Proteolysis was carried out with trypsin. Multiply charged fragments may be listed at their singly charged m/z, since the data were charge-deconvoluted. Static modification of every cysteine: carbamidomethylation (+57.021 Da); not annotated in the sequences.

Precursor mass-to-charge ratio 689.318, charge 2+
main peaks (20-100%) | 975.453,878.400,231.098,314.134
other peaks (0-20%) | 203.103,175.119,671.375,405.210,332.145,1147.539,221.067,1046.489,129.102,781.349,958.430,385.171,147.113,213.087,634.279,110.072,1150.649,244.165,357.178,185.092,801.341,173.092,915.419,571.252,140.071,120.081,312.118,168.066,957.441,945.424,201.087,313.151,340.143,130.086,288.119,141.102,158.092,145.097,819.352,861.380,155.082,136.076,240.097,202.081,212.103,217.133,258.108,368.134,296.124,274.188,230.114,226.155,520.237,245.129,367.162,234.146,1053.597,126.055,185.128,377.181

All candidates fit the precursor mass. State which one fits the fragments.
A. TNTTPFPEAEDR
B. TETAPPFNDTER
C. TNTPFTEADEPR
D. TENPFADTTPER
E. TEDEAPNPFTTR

Choice B, TETAPPFNDTER. The b and y ion matches total 1 for A, 11 for B, 1 for C, 3 for D and 3 for E.

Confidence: almost certain
Peak annotations: F immonium = 120.081 | TA-CO internal = 145.097 | TA-H2O internal = 155.082 | y1-NH3 = 158.092 | TA internal = 173.092 | y1 = 175.119 | a2 = 203.103 | b2-H2O = 213.087 | PF-CO internal = 217.133 | b2 = 231.098 | PF internal = 245.129 | b3-H2O = 314.134 | b3 = 332.145 | b4-H2O = 385.171 | y3 = 405.210 | y4 = 520.237 | PPFND internal = 571.252 | y5 = 634.279 | y6 = 781.349 | y7-NH3 = 861.380 | y7 = 878.400 | y8-H2O = 957.441 | y8-NH3 = 958.430 | y8 = 975.453 | y9 = 1046.489 | y10 = 1147.539